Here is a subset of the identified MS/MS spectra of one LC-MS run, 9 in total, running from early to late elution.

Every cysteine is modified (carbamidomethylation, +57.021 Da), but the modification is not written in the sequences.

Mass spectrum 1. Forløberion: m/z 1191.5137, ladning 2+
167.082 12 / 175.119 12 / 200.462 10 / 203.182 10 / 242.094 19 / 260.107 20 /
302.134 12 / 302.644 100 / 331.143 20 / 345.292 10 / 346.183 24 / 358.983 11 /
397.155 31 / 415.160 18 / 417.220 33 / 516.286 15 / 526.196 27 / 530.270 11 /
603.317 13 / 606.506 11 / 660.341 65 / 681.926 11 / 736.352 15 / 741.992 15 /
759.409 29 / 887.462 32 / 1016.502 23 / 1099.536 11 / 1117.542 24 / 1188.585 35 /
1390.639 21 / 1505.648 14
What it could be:
1. QMATEAEDDSDATEGAVGSVAGGGR isolated at M+1, near certain
Chemical formula: C92H149N29O43S
Species: Echinococcus multilocularis
Assigned peaks:
* 175.12 = y1
* 242.09 = b2-H2O
* 260.11 = b2
* 302.13 = internal ATE
* 331.14 = b3
* 346.18 = y4
* 415.16 = b4-NH3
* 417.22 = y5
* 516.29 = y6
* 603.32 = y7
* 660.34 = y8
* 759.41 = y9
* 887.46 = y11
* 1016.50 = y12
* 1099.54 = y13-H2O
* 1117.54 = y13
* 1188.59 = y14
* 1390.64 = y16

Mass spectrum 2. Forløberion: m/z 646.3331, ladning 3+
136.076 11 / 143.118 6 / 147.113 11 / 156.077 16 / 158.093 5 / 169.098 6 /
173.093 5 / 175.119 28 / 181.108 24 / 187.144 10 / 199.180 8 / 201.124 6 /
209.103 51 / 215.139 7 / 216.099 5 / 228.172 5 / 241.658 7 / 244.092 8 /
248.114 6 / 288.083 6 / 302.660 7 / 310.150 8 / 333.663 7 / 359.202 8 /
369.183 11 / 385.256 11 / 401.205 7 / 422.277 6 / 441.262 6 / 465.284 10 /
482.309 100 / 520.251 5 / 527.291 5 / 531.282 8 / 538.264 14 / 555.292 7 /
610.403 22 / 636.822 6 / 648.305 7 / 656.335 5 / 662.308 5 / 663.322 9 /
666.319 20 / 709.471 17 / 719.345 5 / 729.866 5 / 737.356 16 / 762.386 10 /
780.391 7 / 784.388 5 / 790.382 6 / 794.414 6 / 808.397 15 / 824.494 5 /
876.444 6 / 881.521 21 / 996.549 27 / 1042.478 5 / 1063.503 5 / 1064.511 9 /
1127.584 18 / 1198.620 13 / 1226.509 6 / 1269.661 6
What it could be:
1. HATLDQAAMDGDVKPPLR isolated at M+2, near certain
Chemical formula: C82H135N25O27S
Species: Echinococcus multilocularis
Assigned peaks:
* 158.09 = y1-NH3
* 173.09 = internal AT
* 175.12 = y1
* 181.11 = a2
* 187.14 = internal TL-CO
* 209.10 = b2
* 215.14 = internal TL
* 216.10 = internal DQ-CO
* 228.17 = internal VK
* 241.66 = y4^2+
* 244.09 = internal DQ
* 288.08 = internal DGD
* 310.15 = b3
* 333.66 = b6^2+
* 369.18 = b7^2+
* 385.26 = y3
* 401.21 = internal ATLD
* 422.28 = internal VKPP
* 441.26 = y8^2+
* 465.28 = y4-NH3
* 482.31 = y4
* 520.25 = b5-H2O
* 538.26 = b5
* 555.29 = y10-H2O^2+
* 610.40 = y5
* 648.31 = b6-H2O
* 666.32 = b6
* 709.47 = y6
* 719.35 = b7-H2O
* 737.36 = b7
* 790.38 = b8-H2O
* 808.40 = b8
* 824.49 = y7
* 881.52 = y8
* 996.55 = y9
* 1127.58 = y10
* 1198.62 = y11
* 1226.51 = b12
* 1269.66 = y12

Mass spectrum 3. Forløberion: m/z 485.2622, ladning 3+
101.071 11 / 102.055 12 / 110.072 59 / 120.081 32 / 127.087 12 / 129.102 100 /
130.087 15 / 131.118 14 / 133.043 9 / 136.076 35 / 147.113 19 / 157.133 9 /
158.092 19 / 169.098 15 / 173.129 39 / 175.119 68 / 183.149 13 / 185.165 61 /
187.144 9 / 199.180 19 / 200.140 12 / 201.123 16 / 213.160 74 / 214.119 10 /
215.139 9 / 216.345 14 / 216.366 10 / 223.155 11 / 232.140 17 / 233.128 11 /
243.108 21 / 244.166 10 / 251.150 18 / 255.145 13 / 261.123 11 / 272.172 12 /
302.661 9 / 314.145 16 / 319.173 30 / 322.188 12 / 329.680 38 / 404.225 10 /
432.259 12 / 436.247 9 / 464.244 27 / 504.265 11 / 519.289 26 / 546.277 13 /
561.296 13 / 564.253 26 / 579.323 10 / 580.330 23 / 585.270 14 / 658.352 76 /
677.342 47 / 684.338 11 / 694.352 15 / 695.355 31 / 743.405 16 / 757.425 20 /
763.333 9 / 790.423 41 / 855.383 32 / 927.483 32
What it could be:
1. VNQAIHLLCTGAR isolated at M+1, near certain
Chemical formula: C61H105N21O18S
Species: Echinococcus multilocularis
Assigned peaks:
* 101.07 = imm. Q
* 110.07 = imm. H
* 133.04 = imm. C(cam)
* 158.09 = y1-NH3
* 175.12 = y1
* 214.12 = b2
* 314.15 = internal NQA
* 322.19 = internal AIH
* 404.23 = y4
* 464.24 = y8^2+
* 564.25 = y5
* 677.34 = y6
* 790.42 = y7
* 927.48 = y8

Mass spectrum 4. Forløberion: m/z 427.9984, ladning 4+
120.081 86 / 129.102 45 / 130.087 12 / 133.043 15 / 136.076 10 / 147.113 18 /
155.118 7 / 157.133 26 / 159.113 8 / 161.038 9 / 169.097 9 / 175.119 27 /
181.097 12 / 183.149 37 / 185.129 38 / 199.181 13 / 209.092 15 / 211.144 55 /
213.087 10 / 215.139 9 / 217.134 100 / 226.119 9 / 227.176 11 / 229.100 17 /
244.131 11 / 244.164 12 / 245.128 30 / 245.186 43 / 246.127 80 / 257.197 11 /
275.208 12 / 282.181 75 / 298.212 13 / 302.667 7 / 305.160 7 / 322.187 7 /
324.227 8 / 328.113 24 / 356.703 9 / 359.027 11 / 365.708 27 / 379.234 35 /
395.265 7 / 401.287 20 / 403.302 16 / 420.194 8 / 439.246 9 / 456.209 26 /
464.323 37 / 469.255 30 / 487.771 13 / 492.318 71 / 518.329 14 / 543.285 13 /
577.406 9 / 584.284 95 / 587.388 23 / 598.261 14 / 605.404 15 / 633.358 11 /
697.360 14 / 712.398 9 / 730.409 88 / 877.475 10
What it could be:
1. PLAPLIEPFPDDKKK isolated at M+1, near certain
Chemical formula: C81H130N18O22
Species: Echinococcus multilocularis
Assigned peaks:
* 120.08 = imm. F
* 129.10 = y1-H2O
* 130.09 = y1-NH3
* 147.11 = y1
* 157.13 = internal LA-CO
* 169.10 = internal AP
* 183.15 = a2
* 185.13 = internal LA
* 199.18 = internal LI-CO
* 211.14 = b2
* 213.09 = internal PD
* 217.13 = internal PF-CO
* 227.18 = internal LI
* 244.13 = internal DK
* 245.13 = internal PF
* 257.20 = y2-H2O
* 275.21 = y2
* 282.18 = b3
* 324.23 = internal PLI
* 328.11 = internal PDD
* 356.70 = y6-H2O^2+
* 365.71 = y6^2+
* 379.23 = b4
* 395.27 = internal LAPL
* 403.30 = y3
* 439.25 = y7^2+
* 456.21 = internal PDDK
* 464.32 = a5
* 487.77 = y8^2+
* 492.32 = b5
* 518.33 = y4
* 543.29 = y9-H2O^2+
* 577.41 = a6
* 587.39 = b6-H2O
* 605.40 = b6
* 633.36 = y5
* 712.40 = y6-H2O
* 730.41 = y6
* 877.48 = y7

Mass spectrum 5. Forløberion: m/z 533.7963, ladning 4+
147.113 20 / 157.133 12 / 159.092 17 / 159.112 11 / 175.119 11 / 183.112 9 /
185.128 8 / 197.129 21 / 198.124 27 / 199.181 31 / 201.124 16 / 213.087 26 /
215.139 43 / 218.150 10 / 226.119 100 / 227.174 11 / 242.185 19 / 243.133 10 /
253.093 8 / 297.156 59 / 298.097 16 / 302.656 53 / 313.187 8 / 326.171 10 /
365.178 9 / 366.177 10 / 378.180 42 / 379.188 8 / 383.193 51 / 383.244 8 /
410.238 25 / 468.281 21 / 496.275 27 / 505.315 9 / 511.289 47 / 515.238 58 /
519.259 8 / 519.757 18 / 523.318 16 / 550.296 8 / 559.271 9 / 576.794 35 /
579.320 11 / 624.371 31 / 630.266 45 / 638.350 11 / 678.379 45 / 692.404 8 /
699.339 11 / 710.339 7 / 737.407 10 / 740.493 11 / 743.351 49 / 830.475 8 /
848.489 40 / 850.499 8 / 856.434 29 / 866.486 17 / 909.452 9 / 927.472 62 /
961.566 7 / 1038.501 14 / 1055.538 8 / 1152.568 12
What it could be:
1. ELLKPDLGLPQALLDHCAK isolated at M+1, near certain
Chemical formula: C95H159N25O28S
Species: Echinococcus multilocularis
Assigned peaks:
* 147.11 = y1
* 157.13 = internal AL-CO
* 185.13 = internal AL
* 198.12 = internal PQ-CO
* 199.18 = internal LL-CO
* 201.12 = y2-NH3
* 213.09 = internal PD
* 215.14 = a2
* 218.15 = y2
* 226.12 = internal PQ
* 227.17 = internal LL
* 242.19 = internal LK
* 243.13 = b2
* 253.09 = internal DH
* 297.16 = internal PQA
* 298.10 = internal HC
* 313.19 = internal QAL
* 326.17 = internal PDL
* 366.18 = internal LDH
* 378.18 = y3
* 383.19 = internal PDLG
* 410.24 = internal LPQA
* 496.28 = internal PDLGL
* 515.24 = y4
* 519.26 = y9-H2O^2+
* 519.76 = y9-NH3^2+
* 576.79 = y10^2+
* 630.27 = y5
* 638.35 = internal PQALLD
* 678.38 = b6-H2O
* 743.35 = y6
* 848.49 = b8-H2O
* 856.43 = y7
* 909.45 = y8-H2O
* 927.47 = y8
* 961.57 = b9-H2O
* 1038.50 = y9-NH3
* 1055.54 = y9

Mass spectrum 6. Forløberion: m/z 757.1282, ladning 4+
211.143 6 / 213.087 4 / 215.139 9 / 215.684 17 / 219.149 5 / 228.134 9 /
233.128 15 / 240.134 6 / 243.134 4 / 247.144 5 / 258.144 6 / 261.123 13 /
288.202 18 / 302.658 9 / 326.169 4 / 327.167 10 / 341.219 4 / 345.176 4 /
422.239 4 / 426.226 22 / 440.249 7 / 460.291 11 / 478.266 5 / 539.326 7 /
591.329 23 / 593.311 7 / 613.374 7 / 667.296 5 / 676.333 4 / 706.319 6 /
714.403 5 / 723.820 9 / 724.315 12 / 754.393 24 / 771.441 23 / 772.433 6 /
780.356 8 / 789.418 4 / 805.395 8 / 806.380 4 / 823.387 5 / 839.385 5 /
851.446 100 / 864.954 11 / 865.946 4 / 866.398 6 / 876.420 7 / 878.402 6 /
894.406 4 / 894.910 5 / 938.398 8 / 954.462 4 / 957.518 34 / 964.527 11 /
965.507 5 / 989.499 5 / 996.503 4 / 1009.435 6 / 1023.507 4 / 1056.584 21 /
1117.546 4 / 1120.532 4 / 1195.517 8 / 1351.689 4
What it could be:
1. TPMHDQLDAWHNLIDSGKLPYMATLR isolated at M+2, near certain
Chemical formula: C134H207N37O39S2
Species: Echinococcus multilocularis
Assigned peaks:
* 211.14 = internal LP
* 215.14 = internal TL
* 228.13 = internal NL
* 233.13 = internal PY-CO
* 261.12 = internal PY
* 288.20 = y2
* 341.22 = internal NLI
* 426.23 = y7^2+
* 460.29 = y4
* 591.33 = y5
* 723.82 = b12^2+
* 724.32 = b12^2+ M+1
* 754.39 = y6
* 780.36 = b13^2+
* 823.39 = b7
* 851.45 = y7
* 894.41 = b15^2+
* 894.91 = b15^2+ M+1
* 938.40 = b8
* 964.53 = y8
* 1009.44 = b9
* 1195.52 = b10
* 1351.69 = y12

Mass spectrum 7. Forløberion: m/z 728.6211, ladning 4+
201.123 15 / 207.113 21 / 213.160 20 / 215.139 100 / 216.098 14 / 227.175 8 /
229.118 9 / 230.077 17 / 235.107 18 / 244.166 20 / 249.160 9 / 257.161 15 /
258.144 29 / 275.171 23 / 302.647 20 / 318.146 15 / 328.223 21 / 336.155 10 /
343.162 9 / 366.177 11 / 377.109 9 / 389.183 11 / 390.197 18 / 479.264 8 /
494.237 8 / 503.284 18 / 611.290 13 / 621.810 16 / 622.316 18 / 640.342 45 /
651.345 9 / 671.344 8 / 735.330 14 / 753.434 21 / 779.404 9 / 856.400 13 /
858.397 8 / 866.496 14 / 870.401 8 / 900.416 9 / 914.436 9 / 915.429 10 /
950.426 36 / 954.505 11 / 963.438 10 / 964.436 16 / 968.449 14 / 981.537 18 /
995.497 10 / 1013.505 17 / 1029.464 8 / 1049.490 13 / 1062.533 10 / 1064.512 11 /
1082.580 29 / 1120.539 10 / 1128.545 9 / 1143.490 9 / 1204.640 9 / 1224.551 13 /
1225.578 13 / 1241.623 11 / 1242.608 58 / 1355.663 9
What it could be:
1. TLLVVSHDQSFLDNVCTDIIHLDQK isolated at M+1, very likely
2. TLLVVSHDQSFLDN[Deamidated]VCTDIIHLDQK, long shot
Chemical formula: C127H204N34O42S
Species: Echinococcus multilocularis
Assigned peaks (best match):
* 201.12 = internal LD-CO
* 207.11 = internal SF-CO
* 213.16 = internal LV
* 215.14 = b2
* 216.10 = internal QS
* 227.18 = internal LL
* 229.12 = internal LD
* 230.08 = internal DN
* 235.11 = internal SF
* 257.16 = y2-H2O
* 258.14 = y2-NH3
* 275.17 = y2
* 328.22 = b3
* 343.16 = internal LDN
* 366.18 = internal HLD
* 377.11 = internal CTD
* 390.20 = y3
* 479.26 = internal DIIH
* 494.24 = internal HLDQ
* 503.28 = y4
* 621.81 = y10^2+
* 622.32 = y10^2+ M+1
* 640.34 = y5
* 671.34 = y11^2+
* 981.54 = y8
* 1082.58 = y9
* 1225.58 = y10-NH3
* 1242.61 = y10

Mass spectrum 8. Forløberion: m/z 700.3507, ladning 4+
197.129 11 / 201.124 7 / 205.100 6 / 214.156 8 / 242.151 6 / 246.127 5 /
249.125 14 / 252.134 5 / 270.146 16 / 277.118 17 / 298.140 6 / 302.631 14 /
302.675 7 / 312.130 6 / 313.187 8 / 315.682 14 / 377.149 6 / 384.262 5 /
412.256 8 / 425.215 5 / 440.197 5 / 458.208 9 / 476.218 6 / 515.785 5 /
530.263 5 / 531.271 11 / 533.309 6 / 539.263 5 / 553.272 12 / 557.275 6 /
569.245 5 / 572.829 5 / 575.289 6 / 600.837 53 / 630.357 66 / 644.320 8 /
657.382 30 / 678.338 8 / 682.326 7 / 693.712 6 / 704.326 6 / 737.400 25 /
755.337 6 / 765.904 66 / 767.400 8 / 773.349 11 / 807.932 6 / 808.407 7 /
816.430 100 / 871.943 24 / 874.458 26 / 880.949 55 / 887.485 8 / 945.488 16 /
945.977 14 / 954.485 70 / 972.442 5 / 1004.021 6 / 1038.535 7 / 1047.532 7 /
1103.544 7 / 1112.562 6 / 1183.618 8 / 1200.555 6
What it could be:
1. VSTMGVESVFETGCIGLRPVFGPMAR isolated at M+1, near certain
Chemical formula: C122H197N33O36S3
Species: Echinococcus multilocularis
Assigned peaks:
* 197.13 = internal PV
* 249.13 = internal FE-CO
* 270.15 = b3-H2O
* 277.12 = internal FE
* 377.15 = internal STMG
* 458.21 = b5-H2O
* 476.22 = b5
* 515.79 = y9^2+
* 531.27 = y5
* 557.28 = b6-H2O
* 575.29 = b6
* 600.84 = y11^2+
* 657.38 = y12^2+
* 678.34 = y6
* 704.33 = b7
* 737.40 = y13^2+
* 765.90 = y14^2+
* 773.35 = b8-H2O
* 816.43 = y15^2+
* 871.94 = y16-H2O^2+
* 874.46 = y8
* 880.95 = y16^2+
* 945.49 = y17-H2O^2+
* 945.98 = y17-NH3^2+
* 954.49 = y17^2+
* 1004.02 = y18^2+
* 1038.54 = y19-H2O^2+
* 1047.53 = y19^2+
* 1103.54 = y20-NH3^2+

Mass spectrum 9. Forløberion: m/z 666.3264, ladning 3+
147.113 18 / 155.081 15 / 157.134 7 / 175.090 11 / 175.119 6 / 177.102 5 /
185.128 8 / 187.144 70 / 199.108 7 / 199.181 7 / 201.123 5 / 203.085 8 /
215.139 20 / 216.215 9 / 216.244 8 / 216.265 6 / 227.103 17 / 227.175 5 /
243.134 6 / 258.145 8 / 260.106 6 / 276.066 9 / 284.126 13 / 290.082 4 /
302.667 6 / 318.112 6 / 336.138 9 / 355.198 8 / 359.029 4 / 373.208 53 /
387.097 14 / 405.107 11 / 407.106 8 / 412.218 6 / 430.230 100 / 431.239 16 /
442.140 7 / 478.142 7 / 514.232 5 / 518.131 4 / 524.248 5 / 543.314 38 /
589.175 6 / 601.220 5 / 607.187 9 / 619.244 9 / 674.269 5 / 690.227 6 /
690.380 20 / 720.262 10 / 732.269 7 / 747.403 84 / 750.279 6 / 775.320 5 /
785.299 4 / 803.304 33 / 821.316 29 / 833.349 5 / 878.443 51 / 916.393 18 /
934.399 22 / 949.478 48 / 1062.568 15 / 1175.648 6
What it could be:
1. TIECDMALLAMGFLGPEK isolated at M+1, near certain
Chemical formula: C87H142N20O27S3
Species: Echinococcus multilocularis
Assigned peaks:
* 147.11 = y1
* 155.08 = internal GP
* 157.13 = internal AL-CO
* 175.09 = internal MA-CO
* 185.13 = internal AL
* 187.14 = a2
* 199.11 = internal PE-CO
* 199.18 = internal LL-CO
* 203.09 = internal MA
* 215.14 = b2
* 227.10 = internal PE
* 227.18 = internal LL
* 243.13 = internal IE
* 258.15 = y2-H2O
* 260.11 = internal AMG
* 276.07 = internal CD
* 284.13 = internal GPE
* 290.08 = internal EC
* 318.11 = internal DMA
* 336.14 = internal MGF
* 355.20 = y3-H2O
* 373.21 = y3
* 387.10 = internal ECD-H2O
* 405.11 = internal ECD
* 407.11 = internal CDM
* 412.22 = y4-H2O
* 430.23 = y4
* 478.14 = internal CDMA
* 543.31 = y5
* 619.24 = b5
* 690.38 = y6
* 732.27 = b6-H2O
* 747.40 = y7
* 750.28 = b6
* 803.30 = b7-H2O
* 821.32 = b7
* 878.44 = y8
* 916.39 = b8-H2O
* 934.40 = b8
* 949.48 = y9
* 1062.57 = y10
* 1175.65 = y11

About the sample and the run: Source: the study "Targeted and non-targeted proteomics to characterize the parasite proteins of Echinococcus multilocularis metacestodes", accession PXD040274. Taxon: Echinococcus multilocularis. The sample: material: metacestode vesicle tissue; method: nanoLC C18, Q Exactive, data-dependent label-free. Enzyme: trypsin. The method of fragmentation was HCD.